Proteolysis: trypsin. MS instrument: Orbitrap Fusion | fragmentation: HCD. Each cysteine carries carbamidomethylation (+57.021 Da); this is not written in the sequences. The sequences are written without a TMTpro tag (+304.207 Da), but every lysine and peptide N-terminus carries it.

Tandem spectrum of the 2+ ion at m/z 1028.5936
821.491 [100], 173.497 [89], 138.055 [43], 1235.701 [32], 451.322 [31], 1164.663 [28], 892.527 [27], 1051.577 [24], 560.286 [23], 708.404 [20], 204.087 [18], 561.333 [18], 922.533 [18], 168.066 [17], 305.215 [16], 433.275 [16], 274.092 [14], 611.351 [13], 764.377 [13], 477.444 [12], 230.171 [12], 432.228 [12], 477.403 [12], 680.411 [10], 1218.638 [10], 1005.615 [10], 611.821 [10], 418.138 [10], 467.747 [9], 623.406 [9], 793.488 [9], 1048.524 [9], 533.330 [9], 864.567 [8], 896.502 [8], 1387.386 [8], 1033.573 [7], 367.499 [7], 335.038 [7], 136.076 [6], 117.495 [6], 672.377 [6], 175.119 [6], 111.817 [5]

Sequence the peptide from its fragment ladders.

Precursor m/z 1028.5936, charge 2+, neutral mass 2055.173 Da.

Stepping through the y ions from the C-terminus, beginning from water plus a proton (19.018):
y1 451.322: +432.304 = K(+304.21)
y2 611.351: +160.029 = C(+57.02)
y(n) 892.527: +281.176 = a stretch of undetermined residues
y(n) 1005.615: +113.088 = L/I
Gap between the last y ion and the whole peptide (MH+): 1050.56 = a stretch of undetermined residues

b ladder as read from the N-terminus, with a proton (1.007) as the base:
b(n) 433.275: +432.268 = a mass that would fit Q, or A + G, after taking off the terminal +304.21
b(n) 561.333: +128.058 = Q
b(n) 708.404: +147.071 = F
b(n) 821.491: +113.087 = L/I
b(n) 922.533: +101.042 = T
b(n) 1051.577: +129.044 = E
b(n) 1164.663: +113.086 = L/I
b(n) 1235.701: +71.038 = A

From b 1235.701, y 611.351 and the neutral mass: 210.14 = a mass that would fit L/I + P

What the steps support is {432.268}QFLTELA{210.14}CK; they leave the rest open. I and L are not distinguished.

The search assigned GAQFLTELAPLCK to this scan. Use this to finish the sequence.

432.268 Da is [+304.2071]-GA, whose residues add up to 432.266.
210.14 Da is PL, whose residues add up to 210.137.
The whole peptide comes to 2055.168 Da, against 2055.173 measured.

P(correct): 0.99
Fragment matches: b5 821.491; b9 1235.701; y1 451.322; b8 1164.663; y5 892.527; b7 1051.577; b4 708.404; b3 561.333; b6 922.533; whole tag 305.215; b2 433.275; y2 611.351; a4 680.411; y6 1005.615; a5 793.488; b7-H2O 1033.573